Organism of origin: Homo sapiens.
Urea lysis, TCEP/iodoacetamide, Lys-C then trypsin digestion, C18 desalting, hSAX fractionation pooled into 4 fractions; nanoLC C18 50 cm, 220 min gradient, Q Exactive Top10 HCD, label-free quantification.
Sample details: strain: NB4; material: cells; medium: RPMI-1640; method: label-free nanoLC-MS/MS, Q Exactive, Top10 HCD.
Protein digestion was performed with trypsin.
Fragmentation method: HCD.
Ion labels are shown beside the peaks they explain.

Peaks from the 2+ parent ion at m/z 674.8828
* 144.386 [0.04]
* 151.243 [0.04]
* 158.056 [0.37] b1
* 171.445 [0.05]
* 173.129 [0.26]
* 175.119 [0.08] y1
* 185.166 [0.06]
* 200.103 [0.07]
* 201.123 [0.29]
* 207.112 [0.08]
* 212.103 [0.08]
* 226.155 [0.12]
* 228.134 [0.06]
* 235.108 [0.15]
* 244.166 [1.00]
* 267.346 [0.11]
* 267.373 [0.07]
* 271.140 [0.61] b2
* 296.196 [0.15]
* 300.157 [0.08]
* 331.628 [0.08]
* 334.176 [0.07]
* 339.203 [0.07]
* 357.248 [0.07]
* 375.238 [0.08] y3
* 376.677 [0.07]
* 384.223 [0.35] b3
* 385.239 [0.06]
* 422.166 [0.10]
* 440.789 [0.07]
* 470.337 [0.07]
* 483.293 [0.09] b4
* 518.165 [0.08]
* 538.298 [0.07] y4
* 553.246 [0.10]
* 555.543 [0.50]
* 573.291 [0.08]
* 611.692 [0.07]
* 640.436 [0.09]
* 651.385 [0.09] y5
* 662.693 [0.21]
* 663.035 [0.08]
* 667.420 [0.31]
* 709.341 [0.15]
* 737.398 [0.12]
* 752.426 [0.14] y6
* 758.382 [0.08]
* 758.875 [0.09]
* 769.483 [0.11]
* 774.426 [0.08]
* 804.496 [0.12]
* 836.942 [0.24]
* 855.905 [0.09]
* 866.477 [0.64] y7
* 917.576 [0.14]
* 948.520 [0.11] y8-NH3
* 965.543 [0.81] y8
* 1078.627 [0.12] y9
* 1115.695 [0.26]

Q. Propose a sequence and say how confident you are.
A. (carb)-NLLVNTLYTVR
P(correct): 0.99

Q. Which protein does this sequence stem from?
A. Sortilin-related receptor (SORL1, Q92673), residues 1712 to 1722.

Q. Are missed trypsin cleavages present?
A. Zero.